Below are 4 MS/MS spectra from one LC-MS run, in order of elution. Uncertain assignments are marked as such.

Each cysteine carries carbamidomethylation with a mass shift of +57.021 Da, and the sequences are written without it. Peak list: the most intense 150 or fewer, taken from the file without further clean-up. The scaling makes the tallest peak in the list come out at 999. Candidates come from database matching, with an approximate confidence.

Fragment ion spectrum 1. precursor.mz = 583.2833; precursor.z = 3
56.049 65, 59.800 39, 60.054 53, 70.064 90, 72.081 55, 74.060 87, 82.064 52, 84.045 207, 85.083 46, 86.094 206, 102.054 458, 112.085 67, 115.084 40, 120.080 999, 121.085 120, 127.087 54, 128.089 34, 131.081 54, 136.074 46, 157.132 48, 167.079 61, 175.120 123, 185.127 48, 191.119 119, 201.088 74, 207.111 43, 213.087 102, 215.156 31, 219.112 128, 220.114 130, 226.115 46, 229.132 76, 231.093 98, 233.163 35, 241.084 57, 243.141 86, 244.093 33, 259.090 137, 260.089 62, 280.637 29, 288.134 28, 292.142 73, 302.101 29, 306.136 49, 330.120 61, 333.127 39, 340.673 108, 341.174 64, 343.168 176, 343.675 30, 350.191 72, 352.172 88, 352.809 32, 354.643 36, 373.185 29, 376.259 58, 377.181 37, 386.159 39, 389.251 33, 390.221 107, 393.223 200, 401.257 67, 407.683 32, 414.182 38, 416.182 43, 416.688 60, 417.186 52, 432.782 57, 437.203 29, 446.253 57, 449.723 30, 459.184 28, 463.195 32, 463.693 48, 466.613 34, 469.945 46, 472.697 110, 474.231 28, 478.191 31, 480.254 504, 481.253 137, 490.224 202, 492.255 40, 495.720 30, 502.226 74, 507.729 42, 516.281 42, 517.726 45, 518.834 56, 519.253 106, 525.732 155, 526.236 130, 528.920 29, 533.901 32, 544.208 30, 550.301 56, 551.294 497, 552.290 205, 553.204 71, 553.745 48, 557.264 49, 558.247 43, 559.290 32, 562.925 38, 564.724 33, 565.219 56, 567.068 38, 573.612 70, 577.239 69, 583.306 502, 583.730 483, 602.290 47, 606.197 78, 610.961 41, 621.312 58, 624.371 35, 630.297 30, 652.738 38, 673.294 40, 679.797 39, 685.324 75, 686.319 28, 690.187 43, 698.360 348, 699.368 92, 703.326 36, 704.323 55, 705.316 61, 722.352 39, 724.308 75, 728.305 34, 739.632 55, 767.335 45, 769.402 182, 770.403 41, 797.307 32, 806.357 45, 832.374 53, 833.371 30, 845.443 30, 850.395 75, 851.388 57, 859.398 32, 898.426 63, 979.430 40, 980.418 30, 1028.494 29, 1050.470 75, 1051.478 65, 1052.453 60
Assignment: K(carb)AFETTEEAFASFAR, possible; else (carb)-KAFETTEEAFASFAR, possible
Localization is not certain.
Source protein: Gas vesicle protein C (gvpC, Q02228)
Position in protein: 226-240
Peak assignments (best match):
74.060 T immonium
84.045 E-18 immonium
102.054 E immonium
112.085 R-17 immonium
120.080 F immonium
121.085 F immonium+i
175.120 y1
191.119 internal AF-28
201.088 internal EA
219.112 internal AF
226.115 b2-17
229.132 y2-17
241.084 internal EE-18
243.141 b2
259.090 internal EE
340.673 y6-18^2
341.174 y6-18^2+i
352.172 b6-18^2
373.185 b3-17
377.181 internal AFAS
390.221 b3
393.223 y3
416.688 b7-18^2
417.186 b7-18^2+i
449.723 y8^2
480.254 y4
481.253 y4+i
490.224 b8^2
502.226 b4-17
519.253 b4
525.732 b9^2
526.236 b9^2+i
551.294 y5
602.290 b5-18
698.360 y6
699.368 y6+i
703.326 b6-18
704.323 b6-17
769.402 y7
770.403 y7+i
832.374 b7-18
833.371 b7-18+i
850.395 b7
898.426 y8
979.430 b8
1050.470 b9
1051.478 b9+i

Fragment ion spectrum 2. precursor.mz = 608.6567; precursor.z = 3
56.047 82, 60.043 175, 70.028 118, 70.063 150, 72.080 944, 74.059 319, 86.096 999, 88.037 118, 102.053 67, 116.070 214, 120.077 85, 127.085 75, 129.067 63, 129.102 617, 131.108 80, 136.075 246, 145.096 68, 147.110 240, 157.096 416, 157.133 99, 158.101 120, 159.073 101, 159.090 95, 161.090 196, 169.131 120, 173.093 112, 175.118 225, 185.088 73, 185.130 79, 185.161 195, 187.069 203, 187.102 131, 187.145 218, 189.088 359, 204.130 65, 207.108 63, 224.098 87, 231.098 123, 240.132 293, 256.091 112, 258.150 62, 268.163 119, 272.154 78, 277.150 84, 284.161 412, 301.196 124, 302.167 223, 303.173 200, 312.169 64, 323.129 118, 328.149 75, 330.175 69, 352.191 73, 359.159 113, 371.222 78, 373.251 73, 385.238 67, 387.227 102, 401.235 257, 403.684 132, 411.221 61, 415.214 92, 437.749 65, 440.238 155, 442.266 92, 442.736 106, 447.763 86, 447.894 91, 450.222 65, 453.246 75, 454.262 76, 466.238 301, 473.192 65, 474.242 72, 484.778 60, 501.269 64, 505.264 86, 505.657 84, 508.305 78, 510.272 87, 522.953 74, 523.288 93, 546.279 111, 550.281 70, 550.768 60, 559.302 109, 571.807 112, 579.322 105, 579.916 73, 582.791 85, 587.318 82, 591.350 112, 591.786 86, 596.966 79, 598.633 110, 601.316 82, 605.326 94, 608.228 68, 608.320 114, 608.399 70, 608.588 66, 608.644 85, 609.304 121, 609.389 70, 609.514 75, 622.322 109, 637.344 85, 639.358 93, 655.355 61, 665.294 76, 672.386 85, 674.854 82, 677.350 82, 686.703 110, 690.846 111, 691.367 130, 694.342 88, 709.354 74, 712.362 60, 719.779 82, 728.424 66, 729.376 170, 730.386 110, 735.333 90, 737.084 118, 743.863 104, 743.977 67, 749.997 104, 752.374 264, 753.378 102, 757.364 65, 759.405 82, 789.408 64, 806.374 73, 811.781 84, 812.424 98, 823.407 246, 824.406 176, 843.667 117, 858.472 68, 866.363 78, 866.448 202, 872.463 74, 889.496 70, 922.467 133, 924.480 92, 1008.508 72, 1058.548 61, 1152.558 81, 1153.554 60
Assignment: STIVSAITEVADK(carb)YQR, probable
Source protein: CBS domain-containing protein (cbs, I3R769)
Position in protein: 282-297
Peak assignments:
60.043 S immonium
72.080 V immonium
74.059 T immonium
86.096 L/I immonium
88.037 D immonium
136.075 Y immonium
161.090 a2
175.118 y1
189.088 b2
284.161 b3-18
302.167 b3
401.235 b4
403.684 y6-17^2
415.214 internal AITE
466.238 y3
559.302 b6
637.344 y4
672.386 b7
712.362 y12^2
735.333 y5-17
752.374 y5
753.378 y5+i
806.374 y6-17
823.407 y6
824.406 y6+i
922.467 y7
1152.558 y9
1153.554 y9+i

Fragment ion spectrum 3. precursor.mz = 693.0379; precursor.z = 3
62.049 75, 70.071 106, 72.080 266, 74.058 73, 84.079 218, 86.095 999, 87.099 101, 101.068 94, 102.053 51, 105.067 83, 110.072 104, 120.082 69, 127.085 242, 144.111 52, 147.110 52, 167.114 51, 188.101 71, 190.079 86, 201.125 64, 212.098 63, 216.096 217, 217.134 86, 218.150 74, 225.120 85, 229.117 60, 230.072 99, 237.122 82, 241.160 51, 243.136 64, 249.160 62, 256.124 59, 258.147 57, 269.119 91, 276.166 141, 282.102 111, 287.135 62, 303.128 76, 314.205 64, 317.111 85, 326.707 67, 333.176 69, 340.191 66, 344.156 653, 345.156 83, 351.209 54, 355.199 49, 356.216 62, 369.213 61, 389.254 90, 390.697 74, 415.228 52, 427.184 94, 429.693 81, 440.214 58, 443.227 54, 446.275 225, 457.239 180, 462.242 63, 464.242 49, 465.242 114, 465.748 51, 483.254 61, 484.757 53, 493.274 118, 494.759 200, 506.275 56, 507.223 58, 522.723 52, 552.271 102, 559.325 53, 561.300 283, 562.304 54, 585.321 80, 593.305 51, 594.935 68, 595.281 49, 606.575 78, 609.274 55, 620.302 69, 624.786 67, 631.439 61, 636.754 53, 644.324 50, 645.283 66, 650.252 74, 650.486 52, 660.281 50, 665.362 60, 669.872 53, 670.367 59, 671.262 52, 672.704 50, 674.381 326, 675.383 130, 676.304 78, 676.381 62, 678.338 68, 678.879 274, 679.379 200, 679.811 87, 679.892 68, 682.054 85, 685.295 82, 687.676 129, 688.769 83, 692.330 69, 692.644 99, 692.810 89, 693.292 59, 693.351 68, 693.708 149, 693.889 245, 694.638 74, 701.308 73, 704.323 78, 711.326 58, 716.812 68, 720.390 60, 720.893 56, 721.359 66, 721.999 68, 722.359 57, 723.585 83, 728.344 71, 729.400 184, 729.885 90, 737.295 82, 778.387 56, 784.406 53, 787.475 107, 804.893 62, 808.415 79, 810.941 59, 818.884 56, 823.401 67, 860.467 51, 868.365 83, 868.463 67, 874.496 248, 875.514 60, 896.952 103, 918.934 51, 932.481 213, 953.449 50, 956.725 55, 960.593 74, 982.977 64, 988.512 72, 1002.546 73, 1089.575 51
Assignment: DGK(carb)IYTPGLSQSILDGITR, likely; else (carb)-DGKIYTPGLSQSILDGITR, unlikely
Localization is not certain.
Source protein: Branched-chain-amino-acid aminotransferase (ilvE2, I3R1E3)
Position in protein: 206-224
Peak assignments (best match):
86.095 L/I immonium
87.099 L/I immonium+i
188.101 internal SQ-28
201.125 internal LS
216.096 internal SQ
229.117 internal LD
258.147 internal GLS
276.166 y2
303.128 internal SQS
314.205 internal SIL
344.156 b3
355.199 internal PGLS
369.213 internal TPGL
389.254 y3
440.214 b4-17
446.275 y4
457.239 b4
483.254 internal PGLSQ
493.274 y9-17^2
494.759 b9^2
561.300 y5
562.304 y5+i
593.305 b11-18^2
620.302 b5
669.872 y13-18^2
670.367 y13-17^2
674.381 y6
675.383 y6+i
676.381 y6+2i
678.879 y13^2
679.379 y13^2+i
704.323 b6-17
720.390 y14-18^2
720.893 y14-18^2+i
721.359 b6
722.359 b6+i
729.400 y14^2
787.475 y7
810.941 y15^2
874.496 y8
988.512 b9
1002.546 y9
1089.575 y10

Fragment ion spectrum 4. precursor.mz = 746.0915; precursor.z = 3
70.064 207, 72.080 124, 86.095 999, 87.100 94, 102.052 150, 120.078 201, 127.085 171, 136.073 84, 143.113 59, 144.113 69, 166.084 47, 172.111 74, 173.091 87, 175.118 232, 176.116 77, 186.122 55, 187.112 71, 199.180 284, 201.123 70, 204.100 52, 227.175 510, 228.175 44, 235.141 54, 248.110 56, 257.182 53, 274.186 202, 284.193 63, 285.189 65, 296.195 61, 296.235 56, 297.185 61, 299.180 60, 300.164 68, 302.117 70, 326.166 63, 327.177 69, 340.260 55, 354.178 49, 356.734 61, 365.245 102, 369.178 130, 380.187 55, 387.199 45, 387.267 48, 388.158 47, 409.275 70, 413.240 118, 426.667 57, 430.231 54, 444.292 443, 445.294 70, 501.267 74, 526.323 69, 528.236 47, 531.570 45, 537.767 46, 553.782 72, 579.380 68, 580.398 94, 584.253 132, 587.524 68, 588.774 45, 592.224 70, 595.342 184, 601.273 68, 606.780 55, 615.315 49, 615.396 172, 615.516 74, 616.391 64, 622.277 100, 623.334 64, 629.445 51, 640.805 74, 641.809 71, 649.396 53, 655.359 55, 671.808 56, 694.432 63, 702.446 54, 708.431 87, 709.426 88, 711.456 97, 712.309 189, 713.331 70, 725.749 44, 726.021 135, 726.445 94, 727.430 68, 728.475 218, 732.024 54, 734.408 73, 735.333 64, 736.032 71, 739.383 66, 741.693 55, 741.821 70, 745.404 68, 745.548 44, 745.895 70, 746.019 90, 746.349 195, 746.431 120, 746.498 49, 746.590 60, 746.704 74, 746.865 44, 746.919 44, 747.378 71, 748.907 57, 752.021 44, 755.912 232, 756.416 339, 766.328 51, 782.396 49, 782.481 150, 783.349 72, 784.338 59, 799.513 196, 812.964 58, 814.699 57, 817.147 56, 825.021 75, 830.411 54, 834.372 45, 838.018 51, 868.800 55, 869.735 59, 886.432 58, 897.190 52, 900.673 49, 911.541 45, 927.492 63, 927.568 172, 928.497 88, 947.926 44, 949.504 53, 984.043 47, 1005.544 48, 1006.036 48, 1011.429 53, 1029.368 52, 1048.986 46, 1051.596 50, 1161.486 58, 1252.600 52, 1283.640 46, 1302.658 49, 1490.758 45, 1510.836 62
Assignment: LLIGESIPLDEEQALK(carb)GIVR, probable
Source protein: Cation efflux protein (cat, I3R180)
Position in protein: 230-249
Peak assignments:
70.064 P immonium
72.080 V immonium
86.095 L/I immonium
87.100 L/I immonium+i
175.118 y1
199.180 a2
201.123 internal SI
227.175 b2
274.186 y2
285.189 internal LK(carb)
340.260 b3
387.267 y3
413.240 internal LIGE
444.292 y4
445.294 y4+i
526.323 b5
584.253 internal PLDEE
595.342 b6-18
615.396 y5
708.431 b7-18
711.456 y6-17
712.309 internal PLDEEQ
726.445 b7
728.475 y6
755.912 y13^2
756.416 y13^2+i
782.481 y7-17
799.513 y7
927.568 y8
1005.544 y18^2
1051.596 b10
1490.758 b14-18

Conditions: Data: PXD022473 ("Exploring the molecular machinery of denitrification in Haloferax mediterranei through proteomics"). Organism of origin: Haloferax mediterranei ATCC 33500. Digest: trypsin. The experiment used CID for fragmentation.